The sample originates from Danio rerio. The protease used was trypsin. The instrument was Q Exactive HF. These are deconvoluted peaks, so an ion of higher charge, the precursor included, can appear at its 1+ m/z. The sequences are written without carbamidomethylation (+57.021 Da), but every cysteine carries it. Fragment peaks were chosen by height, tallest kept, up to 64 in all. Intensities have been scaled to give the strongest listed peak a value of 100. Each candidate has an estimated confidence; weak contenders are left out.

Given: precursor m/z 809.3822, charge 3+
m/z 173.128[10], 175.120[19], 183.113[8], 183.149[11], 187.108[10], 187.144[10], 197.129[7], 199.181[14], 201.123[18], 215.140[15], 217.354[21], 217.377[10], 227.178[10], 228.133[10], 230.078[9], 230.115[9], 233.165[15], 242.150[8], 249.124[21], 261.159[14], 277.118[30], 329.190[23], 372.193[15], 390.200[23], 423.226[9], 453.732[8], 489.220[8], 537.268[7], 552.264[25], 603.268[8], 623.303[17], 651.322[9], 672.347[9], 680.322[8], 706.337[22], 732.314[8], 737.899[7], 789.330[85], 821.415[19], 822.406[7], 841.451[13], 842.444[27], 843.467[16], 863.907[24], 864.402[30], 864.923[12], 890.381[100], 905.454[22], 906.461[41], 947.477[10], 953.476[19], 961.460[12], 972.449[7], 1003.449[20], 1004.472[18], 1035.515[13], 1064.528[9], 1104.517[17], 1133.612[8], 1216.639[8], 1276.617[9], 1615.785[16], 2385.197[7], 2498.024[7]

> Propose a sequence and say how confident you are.
EFLFYPPEVEATITGENCPGR
Match probability: 99%

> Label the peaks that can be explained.
y1 175.12
y3 329.19
y4 489.22
y5 603.27
y6 732.31
y7 789.33
y8 890.38
y9 1003.45
y10 1104.52
y16^2+ 863.91
b2 277.12
b3 390.20
b4 537.27
b3-H2O 372.19
a2 249.12
internal PPEV 423.23
internal PPEVE 552.26
internal PPEVEA 623.30
y16^2+ isotope 864.40

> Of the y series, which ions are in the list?
y1, y3, y4, y5, y6, y7, y8, y9, y10 and y16.

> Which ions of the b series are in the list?
b2, b3 and b4.